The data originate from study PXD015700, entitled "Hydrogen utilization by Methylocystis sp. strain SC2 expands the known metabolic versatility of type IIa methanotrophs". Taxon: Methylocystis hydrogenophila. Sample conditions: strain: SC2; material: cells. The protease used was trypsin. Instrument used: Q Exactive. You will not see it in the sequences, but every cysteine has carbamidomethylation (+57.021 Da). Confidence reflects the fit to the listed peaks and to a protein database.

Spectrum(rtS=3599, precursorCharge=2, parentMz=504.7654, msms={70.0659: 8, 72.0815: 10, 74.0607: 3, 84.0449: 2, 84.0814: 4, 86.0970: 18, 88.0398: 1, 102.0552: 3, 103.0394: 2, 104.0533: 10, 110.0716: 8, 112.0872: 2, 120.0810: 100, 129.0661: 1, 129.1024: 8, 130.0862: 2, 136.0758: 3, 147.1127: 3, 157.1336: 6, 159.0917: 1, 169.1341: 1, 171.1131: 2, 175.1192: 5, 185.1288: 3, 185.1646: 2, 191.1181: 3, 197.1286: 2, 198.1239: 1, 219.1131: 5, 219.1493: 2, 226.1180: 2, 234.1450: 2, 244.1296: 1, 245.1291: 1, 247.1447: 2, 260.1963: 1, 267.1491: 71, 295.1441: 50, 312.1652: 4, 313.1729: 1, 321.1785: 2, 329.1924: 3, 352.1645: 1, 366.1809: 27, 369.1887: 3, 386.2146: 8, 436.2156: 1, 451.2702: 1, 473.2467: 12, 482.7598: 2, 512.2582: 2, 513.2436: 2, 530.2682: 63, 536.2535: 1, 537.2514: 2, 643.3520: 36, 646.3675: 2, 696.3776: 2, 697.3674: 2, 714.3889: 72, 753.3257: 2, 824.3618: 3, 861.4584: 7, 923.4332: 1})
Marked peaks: 175.1192 = y1 +R, 329.1924 = y3 +PG, 386.2146 = y4 +G, 473.2467 = y5 +S, 530.2682 = y6 +G, 643.3520 = y7 +L, 714.3889 = y8 +A, 861.4584 = y9 +F, 295.1441 = b2 +FF, 366.1809 = b3 +A, 312.1652 = y3-17, 369.1887 = y4-17, 512.2582 = y6-18, 513.2436 = y6-17, 313.1729 = y7-18^2+, 696.3776 = y8-18, 697.3674 = y8-17, 267.1491 = a2, 157.1336 = internal AL-28, 171.1131 = internal LG, 185.1288 = internal AL, 191.1181 = internal FA-28, 219.1131 = internal FA, 70.0659 = Imm-P, 86.0970 = Imm-L/I, 112.0872 = Imm-R-17, 120.0810 = Imm-F
Hits:
#1 FFALGSGPGR	0.99
Elemental formula: C47H69N13O12; Theoretical neutral mass: 1007.5189 Da; Share of listed intensity explained: 84%; Bond coverage: 8 of 9; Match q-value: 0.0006